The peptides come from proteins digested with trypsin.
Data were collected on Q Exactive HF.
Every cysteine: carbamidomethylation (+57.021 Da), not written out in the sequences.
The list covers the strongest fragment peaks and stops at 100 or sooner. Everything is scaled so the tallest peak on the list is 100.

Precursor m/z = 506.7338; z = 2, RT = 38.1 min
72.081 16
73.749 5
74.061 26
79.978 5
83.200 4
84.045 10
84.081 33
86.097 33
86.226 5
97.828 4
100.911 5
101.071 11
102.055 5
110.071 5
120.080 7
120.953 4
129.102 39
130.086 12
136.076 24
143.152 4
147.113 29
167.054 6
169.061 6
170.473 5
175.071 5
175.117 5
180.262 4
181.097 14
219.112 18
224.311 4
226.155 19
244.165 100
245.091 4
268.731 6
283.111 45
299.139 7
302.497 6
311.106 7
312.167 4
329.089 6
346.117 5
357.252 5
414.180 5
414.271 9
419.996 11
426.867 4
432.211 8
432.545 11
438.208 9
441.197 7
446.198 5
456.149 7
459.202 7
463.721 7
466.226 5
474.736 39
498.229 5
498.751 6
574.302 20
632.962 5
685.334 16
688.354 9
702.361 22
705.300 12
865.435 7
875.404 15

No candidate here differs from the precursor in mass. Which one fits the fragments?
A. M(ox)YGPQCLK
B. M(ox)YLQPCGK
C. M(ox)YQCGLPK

M(ox)YQCGLPK, labeled C.

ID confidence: 99%
Peaks accounted for: {"y1": 147.113, "y2": 244.165, "y3": 357.252, "y4": 414.271, "y5": 574.302, "y6": 702.361, "b2": 311.106, "y1-H2O": 129.102, "y1-NH3": 130.086, "y2-H2O": 226.155, "y6-NH3": 685.334, "b6-CH4SO": 705.300, "a2": 283.111, "prec-CH4SO²⁺": 474.736, "QCG internal": 346.117, "QCGL internal": 459.202, "immonium Q-NH3": 84.045, "immonium K-NH3": 84.081, "immonium L/I": 86.097, "immonium Q": 101.071, "immonium Y": 136.076}